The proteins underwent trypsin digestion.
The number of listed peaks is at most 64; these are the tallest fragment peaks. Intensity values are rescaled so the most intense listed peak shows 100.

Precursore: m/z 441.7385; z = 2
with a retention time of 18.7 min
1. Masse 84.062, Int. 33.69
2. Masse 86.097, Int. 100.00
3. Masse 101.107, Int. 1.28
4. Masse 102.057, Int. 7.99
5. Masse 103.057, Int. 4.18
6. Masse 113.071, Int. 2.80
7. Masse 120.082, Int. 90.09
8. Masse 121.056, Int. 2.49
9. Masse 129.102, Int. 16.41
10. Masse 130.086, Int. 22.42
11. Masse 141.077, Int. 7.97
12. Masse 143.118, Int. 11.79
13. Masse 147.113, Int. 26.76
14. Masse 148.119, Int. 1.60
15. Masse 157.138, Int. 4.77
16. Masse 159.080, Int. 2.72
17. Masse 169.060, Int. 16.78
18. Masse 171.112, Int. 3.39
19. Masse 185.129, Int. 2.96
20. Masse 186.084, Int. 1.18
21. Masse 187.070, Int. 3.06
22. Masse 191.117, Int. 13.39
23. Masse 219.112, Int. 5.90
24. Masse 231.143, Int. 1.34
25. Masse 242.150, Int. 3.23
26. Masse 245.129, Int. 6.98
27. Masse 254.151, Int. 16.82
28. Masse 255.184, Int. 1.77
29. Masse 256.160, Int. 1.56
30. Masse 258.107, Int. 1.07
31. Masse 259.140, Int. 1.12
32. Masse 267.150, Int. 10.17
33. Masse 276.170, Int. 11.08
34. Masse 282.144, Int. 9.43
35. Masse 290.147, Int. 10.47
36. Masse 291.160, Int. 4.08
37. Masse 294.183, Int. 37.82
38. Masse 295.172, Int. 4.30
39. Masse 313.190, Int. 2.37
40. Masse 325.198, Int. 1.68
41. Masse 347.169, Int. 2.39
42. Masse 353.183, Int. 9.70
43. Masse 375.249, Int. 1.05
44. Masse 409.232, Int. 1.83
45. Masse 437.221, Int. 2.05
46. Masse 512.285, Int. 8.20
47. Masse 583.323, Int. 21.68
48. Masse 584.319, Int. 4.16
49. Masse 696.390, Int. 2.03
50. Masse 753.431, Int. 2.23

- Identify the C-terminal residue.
  Lysine [K].

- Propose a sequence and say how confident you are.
  EGIAAFFK (high)

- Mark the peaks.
  147.113 -> y(1), 294.183 -> y(2), 512.285 -> y(4), 583.323 -> y(5), 696.390 -> y(6), 753.431 -> y(7), 187.070 -> b(2), 129.102 -> y(1)-18, 130.086 -> y(1)-17, 276.170 -> y(2)-18, 169.060 -> b(2)-18, 282.144 -> b(3)-18, 353.183 -> b(4)-18, 102.057 -> a(1), 159.080 -> a(2), 143.118 -> internal-GI-28, 171.112 -> internal-GI, 185.129 -> internal-IA, 191.117 -> internal-AF-28, 219.112 -> internal-AF, 242.150 -> internal-GIA, 290.147 -> internal-AAF, 313.190 -> internal-GIAA, 437.221 -> internal-AAFF, 86.097 -> imm(L/I), 101.107 -> imm(K), 120.082 -> imm(F), 148.119 -> y(1) isotope, 584.319 -> y(5) isotope

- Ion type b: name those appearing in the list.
  b2.

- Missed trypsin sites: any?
  It has none.

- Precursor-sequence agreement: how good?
  Taking 441.7396 as the calculated m/z, the error equals -2.6 ppm.

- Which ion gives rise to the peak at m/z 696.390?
  The m/z 696.390 peak is y(6), meaning the last 6 residues (IAAFFK), charge 1+.